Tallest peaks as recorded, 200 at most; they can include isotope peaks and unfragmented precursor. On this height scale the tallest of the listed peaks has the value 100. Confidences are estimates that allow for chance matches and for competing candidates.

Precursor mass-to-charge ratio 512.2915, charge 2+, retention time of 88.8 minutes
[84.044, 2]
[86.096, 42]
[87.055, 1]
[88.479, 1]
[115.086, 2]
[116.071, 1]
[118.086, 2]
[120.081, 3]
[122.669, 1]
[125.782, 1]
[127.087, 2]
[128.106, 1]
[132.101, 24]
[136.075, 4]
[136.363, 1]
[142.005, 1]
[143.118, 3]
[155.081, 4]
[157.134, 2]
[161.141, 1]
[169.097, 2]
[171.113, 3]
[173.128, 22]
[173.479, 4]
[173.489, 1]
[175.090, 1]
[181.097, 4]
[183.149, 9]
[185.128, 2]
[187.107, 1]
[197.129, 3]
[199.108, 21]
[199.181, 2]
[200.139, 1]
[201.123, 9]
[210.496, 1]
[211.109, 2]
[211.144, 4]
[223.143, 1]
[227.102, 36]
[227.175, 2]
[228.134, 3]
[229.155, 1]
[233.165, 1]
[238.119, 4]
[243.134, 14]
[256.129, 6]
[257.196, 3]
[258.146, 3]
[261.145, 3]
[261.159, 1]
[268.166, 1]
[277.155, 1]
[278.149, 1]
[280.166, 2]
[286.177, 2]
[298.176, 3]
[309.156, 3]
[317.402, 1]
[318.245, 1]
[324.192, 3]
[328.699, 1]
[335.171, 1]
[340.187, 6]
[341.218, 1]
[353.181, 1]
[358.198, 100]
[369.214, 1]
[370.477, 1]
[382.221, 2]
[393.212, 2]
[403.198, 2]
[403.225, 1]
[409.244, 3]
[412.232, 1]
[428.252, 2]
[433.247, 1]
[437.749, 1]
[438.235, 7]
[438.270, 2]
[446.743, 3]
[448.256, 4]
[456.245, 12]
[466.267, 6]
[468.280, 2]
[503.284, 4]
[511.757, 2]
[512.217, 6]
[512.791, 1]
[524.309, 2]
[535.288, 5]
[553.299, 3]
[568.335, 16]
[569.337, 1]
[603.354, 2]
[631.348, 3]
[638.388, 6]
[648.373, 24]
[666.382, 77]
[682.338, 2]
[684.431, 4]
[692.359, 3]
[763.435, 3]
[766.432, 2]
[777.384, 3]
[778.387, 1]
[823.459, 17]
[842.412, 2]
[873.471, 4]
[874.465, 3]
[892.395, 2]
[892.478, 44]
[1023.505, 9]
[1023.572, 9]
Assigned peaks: 84.044 -> E-H2O immonium, 86.096 -> L/I immonium, 127.087 -> internal GP-CO, 132.101 -> y1, 143.118 -> internal LG-CO, 155.081 -> internal GP, 171.113 -> internal LG, 173.128 -> a2, 181.097 -> internal PT-H2O, 183.149 -> internal PI-CO, 199.108 -> internal PT, 201.123 -> b2, 211.144 -> internal PI, 227.102 -> internal PE, 238.119 -> internal GPT-H2O, 243.134 -> y2-H2O, 256.129 -> internal GPT, 258.146 -> b3, 261.145 -> y2, 268.166 -> internal LGP, 340.187 -> y3-H2O, 353.181 -> internal GPTP, 358.198 -> y3, 369.214 -> internal LGPT, 409.244 -> internal PTPI, 428.252 -> a5, 438.235 -> b5-H2O, 456.245 -> b5, 503.284 -> precursor-H2O++, 535.288 -> b6-H2O, 553.299 -> b6, 568.335 -> y5, 569.337 -> y5 M+1, 638.388 -> a7, 648.373 -> b7-H2O, 666.382 -> b7, 763.435 -> b8, 766.432 -> y7, 823.459 -> y8, 892.478 -> b9, 1023.572 -> precursor
Potential peptides:
1. SLGPTPIPEL [99%]
Chemical formula: C47H78N10O15
Calculated mass: 1022.5648 Da
Matched intensity: 79%
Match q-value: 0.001
Organism: Homo sapiens

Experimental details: Organism of origin: Homo sapiens. Experimental condition: run type: fraction series; strain: SK-N-MC expressing HLA-A*02:01; material: cells; health: Ewing sarcoma; treatment: untreated; extract: HLA class I peptides (bb7.2 immunoprecipitation); fraction: 6. Protease treatment was omitted before the peptides were measured. Spectrometer: Orbitrap Fusion.